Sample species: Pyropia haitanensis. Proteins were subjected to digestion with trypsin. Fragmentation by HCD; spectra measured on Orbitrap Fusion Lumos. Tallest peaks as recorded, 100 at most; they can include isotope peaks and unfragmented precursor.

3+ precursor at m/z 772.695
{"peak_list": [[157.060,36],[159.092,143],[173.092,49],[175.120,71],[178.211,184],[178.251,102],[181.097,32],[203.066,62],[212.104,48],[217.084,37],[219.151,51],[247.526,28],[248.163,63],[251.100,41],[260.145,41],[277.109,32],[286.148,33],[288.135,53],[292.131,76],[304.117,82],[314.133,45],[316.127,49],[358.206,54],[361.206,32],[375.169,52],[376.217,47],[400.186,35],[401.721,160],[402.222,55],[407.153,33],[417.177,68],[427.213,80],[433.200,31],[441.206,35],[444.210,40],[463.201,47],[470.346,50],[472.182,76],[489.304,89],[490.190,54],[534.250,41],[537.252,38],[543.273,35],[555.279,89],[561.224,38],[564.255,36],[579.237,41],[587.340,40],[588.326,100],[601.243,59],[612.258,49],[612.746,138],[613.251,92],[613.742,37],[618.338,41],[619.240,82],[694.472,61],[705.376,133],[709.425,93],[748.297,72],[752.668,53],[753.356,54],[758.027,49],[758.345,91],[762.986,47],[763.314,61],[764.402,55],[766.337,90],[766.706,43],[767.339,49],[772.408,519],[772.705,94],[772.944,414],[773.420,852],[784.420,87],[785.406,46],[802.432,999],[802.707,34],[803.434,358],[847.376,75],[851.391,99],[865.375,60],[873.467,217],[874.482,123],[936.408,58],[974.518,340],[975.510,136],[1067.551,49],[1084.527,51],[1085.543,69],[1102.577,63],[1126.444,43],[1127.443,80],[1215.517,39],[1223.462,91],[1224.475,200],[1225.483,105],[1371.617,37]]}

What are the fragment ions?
[(248.163, "y2"), (376.217, "y3"), (489.304, "y4"), (618.338, "y5"), (705.376, "y6"), (802.432, "y7"), (401.721, "y7++"), (873.467, "y8"), (974.518, "y9"), (1102.577, "y10"), (203.066, "b2"), (304.117, "b3"), (490.190, "b4"), (619.240, "b5"), (865.375, "b7"), (936.408, "b8"), (358.206, "y3-H2O"), (784.420, "y7-H2O"), (785.406, "y7-NH3"), (1085.543, "y10-NH3"), (543.273, "y10-NH3++"), (472.182, "b4-H2O"), (748.297, "b6-H2O"), (847.376, "b7-H2O"), (766.706, "prec-H2O+++"), (173.092, "internal TA"), (217.084, "internal DT"), (288.135, "internal TW"), (292.131, "internal YQ"), (314.133, "internal PSE"), (316.127, "internal WE"), (417.177, "internal TWE"), (463.201, "internal WEF"), (555.279, "internal PSELQ"), (159.092, "imm. W"), (402.222, "y7++ isotope"), (803.434, "y7 isotope")]

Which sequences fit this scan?
SDTWEFVADYQTAPSELQTK - 99%